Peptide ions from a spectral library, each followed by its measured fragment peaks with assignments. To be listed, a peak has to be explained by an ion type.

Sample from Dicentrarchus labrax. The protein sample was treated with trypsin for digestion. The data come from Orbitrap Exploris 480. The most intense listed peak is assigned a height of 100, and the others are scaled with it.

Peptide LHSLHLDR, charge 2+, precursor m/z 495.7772
175.12, 30 (y1); 223.16, 25 (a2); 225.10, 7 (internal-HS); 251.15, 62 (b2); 320.17, 5 (b3-H2O); 338.18, 18 (b3)
403.23, 6 (y3); 430.23, 26 (y7-H2O++); 439.24, 51 (y7++); 486.77, 8 (precursor-H2O++); 540.29, 15 (y4); 653.37, 19 (y5)
722.40, 6 (y6-H2O); 723.39, 5 (y6-NH3); 740.41, 100 (y6)
Reliability: near certain, 99%

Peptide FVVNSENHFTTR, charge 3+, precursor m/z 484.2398
120.08, 100 (immonium F); 175.12, 6 (y1); 186.12, 2 (internal-VN-CO); 202.08, 4 (internal-NS); 214.12, 9 (internal-VN); 219.15, 71 (a2)
247.14, 19 (b2); 276.17, 4 (y2); 331.18, 4 (y5++); 377.21, 9 (y3); 388.20, 5 (y6++); 487.23, 3 (y8-H2O++)
487.72, 3 (y8-NH3++); 496.23, 16 (y8++); 524.28, 17 (y4); 544.25, 5 (y9-H2O++); 544.74, 14 (y9-NH3++); 553.26, 27 (y9++)
593.78, 4 (y10-H2O++); 594.28, 11 (y10-NH3++); 602.79, 28 (y10++); 652.32, 4 (y11++); 661.34, 11 (y5); 775.38, 14 (y6)
904.43, 8 (y7); 991.46, 16 (y8); 1105.50, 10 (y9)
Reliability: near certain, 99%

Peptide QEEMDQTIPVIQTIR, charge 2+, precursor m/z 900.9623
175.12, 71 (y1); 258.11, 10 (b2); 387.15, 10 (b3); 612.38, 12 (y5-H2O); 826.51, 100 (y7); 891.95, 16 (precursor-H2O++)
939.61, 14 (y8); 1168.71, 15 (y10)
Reliability: near certain, 99%